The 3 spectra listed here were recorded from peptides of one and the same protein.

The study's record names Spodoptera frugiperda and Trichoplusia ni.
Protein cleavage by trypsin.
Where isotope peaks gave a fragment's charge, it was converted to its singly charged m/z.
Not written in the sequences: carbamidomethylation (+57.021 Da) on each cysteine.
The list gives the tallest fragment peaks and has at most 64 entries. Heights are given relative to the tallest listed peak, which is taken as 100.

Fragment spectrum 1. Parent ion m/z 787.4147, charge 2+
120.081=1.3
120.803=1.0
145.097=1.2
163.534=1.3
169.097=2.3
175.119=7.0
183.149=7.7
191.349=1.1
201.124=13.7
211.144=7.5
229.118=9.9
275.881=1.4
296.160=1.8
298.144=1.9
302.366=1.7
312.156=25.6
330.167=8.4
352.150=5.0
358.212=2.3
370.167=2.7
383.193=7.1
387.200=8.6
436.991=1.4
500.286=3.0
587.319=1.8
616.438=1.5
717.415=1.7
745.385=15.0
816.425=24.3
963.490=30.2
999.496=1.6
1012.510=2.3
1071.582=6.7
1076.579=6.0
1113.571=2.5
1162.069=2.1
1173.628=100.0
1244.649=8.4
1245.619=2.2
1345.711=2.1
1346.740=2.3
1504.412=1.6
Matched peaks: 120.081 is Imm-F, 169.097 is internal-AP, 175.119 is y1, 183.149 is internal-PL-28, 201.124 is a2, 211.144 is internal-PL, 229.118 is b2, 312.156 is b3-18, 330.167 is b3, 358.212 is internal-PLF, 383.193 is b4-18, 387.200 is y3, 500.286 is y4, 587.319 is y11^2, 745.385 is y7, 816.425 is y8, 963.490 is y9, 1076.579 is y10, 1173.628 is y11, 1345.711 is y13
Top candidate: DLTAPLFASSALPDR
Confidence: 0.99
Lower-ranked matches: none in contention

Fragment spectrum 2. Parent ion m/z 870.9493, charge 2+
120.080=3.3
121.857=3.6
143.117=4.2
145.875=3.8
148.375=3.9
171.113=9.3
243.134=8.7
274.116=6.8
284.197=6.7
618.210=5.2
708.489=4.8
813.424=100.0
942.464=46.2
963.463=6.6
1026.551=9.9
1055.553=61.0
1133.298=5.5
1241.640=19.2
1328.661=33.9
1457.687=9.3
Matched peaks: 143.117 is a2, 171.113 is b2, 243.134 is internal-LE, 284.197 is b3, 813.424 is y7, 942.464 is y8, 1055.553 is y9, 1241.640 is y10, 1328.661 is y11, 1457.687 is y12
Top candidate: AVLESWLEPQTQSPR
Confidence: 0.99
Lower-ranked matches: none in contention

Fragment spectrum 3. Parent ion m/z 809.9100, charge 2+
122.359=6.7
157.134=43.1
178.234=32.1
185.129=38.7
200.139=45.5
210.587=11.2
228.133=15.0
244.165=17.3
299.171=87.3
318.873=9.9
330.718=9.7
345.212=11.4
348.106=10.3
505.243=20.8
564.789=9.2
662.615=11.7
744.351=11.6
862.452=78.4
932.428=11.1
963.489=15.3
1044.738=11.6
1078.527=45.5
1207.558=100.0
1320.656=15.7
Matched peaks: 157.134 is a2, 185.129 is b2, 200.139 is internal-LN-28, 228.133 is internal-LN, 244.165 is y2, 299.171 is b3, 345.212 is y3, 505.243 is y4, 862.452 is y7, 963.489 is y8, 1078.527 is y9, 1207.558 is y10, 1320.656 is y11
Top candidate: ALNIEDTPFICTPK
Confidence: 0.99
Lower-ranked matches: none in contention

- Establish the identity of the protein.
  Protein ELYS isoform X1 (LOC113497343, A0A7E5VWF4, Trichoplusia ni).